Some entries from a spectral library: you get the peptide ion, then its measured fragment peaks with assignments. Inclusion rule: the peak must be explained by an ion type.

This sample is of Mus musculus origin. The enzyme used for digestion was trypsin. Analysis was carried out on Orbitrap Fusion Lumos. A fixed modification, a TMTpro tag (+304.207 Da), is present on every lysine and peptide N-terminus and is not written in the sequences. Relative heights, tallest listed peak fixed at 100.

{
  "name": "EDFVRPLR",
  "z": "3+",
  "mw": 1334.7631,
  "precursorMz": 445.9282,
  "mass_to_charge": [787.4926, 175.1188, 120.0789, 549.2828, 385.2552, 885.4919, 524.3296, 623.3970, 696.3511, 902.5196, 305.2138, 368.2291, 434.2562, 770.4651, 112.0869, 183.1487, 367.2453, 157.1084, 288.2025, 668.3561, 211.1439, 951.5199],
  "rel_int": [100, 94, 70, 68, 65, 40, 39, 31, 29, 28, 27, 27, 20, 19, 14, 8, 8, 7, 7, 7, 6, 6],
  "ion": ["y6", "y1", "F immonium", "b2", "y3", "y7-NH3", "y4-NH3", "y5-NH3", "b3", "y7", "intact tag", "y3-NH3", "b1", "y6-NH3", "R-NH3 immonium", "PL-CO internal", "y3-H2O", "y1-H2O", "y2", "a3", "PL internal", "b5"]
}
Conf.: confident, 99%

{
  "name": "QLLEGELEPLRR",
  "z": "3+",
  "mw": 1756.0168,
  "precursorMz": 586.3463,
  "mass_to_charge": [541.3557, 175.1187, 546.3561, 433.2724, 524.3294, 659.4399, 969.5446, 783.4814, 788.4815, 974.5433, 1081.5598, 845.5039, 305.2138, 952.5184, 766.4550, 653.3740, 1098.5873, 1194.6453, 243.1333, 670.3984, 1211.6742, 1324.7572, 367.2442, 112.0869, 215.1387, 187.0709, 1216.6705, 300.1551, 405.2786, 157.1081],
  "rel_int": [100, 85, 84, 63, 46, 46, 41, 35, 32, 30, 19, 18, 18, 17, 14, 12, 11, 11, 10, 9, 8, 8, 8, 8, 8, 7, 6, 5, 5, 5],
  "ion": ["y4", "y1", "b2", "b1", "y4-NH3", "b3", "y8", "y6", "b4", "b6", "y9-NH3", "b5", "intact tag", "y8-NH3", "y6-NH3", "y5-NH3", "y9", "y10-NH3", "LE internal", "y5", "y10", "y11", "PLR internal", "R-NH3 immonium", "LE-CO internal", "EG internal", "b8", "LEG internal", "a1", "y1-H2O"]
}
Conf.: confident, 99%

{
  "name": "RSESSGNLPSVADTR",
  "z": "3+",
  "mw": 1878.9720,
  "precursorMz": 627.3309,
  "mass_to_charge": [276.1661, 1022.5175, 1107.6057, 1135.6011, 175.1184, 1604.8184, 648.3309, 470.2246, 1319.6907, 305.2139, 1005.4843, 745.3826, 158.0923, 259.1393, 462.2306, 266.1488, 561.2961, 994.5203, 454.7405, 1232.6547, 185.0914, 891.4499, 374.1678, 1301.6702, 284.1599, 339.1994],
  "rel_int": [100, 35, 25, 19, 12, 10, 8, 7, 7, 6, 5, 4, 4, 4, 3, 3, 3, 3, 3, 3, 3, 2, 2, 2, 2, 2],
  "ion": ["y2", "b7", "a8", "b8", "y1", "b13", "y6", "PSVAD internal", "b10", "intact tag", "b7-NH3", "y7", "y1-NH3", "y2-NH3", "y4", "PSV-H2O internal", "y5", "a7", "b6²⁺", "b9", "PS internal", "b6-NH3", "y3-NH3", "b10-H2O", "PSV internal", "b3²⁺"]
}
Conf.: confident, 99%

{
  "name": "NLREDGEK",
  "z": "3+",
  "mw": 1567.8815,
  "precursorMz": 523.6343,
  "mass_to_charge": [932.5104, 637.3832, 451.3188, 419.2563, 305.2137, 1118.5734, 532.3406, 671.4155, 752.4105, 688.4405, 881.4504, 580.3621, 1090.5768, 863.4409, 915.4828, 800.4586, 817.4841, 620.3583, 789.4899, 281.6791, 504.3461, 562.3523, 575.8217],
  "rel_int": [100, 74, 61, 45, 40, 22, 20, 20, 15, 14, 12, 10, 10, 9, 8, 8, 7, 6, 6, 5, 5, 5, 5],
  "ion": ["b5", "y3", "y1", "b1", "intact tag", "b7", "b2", "b3-NH3", "y4", "b3", "y5", "y2", "a7", "y5-H2O", "b5-NH3", "b4-NH3", "b4", "y3-NH3", "a4", "y2-H2O²⁺", "a2", "y2-H2O", "y7²⁺"]
}
Conf.: confident, 99%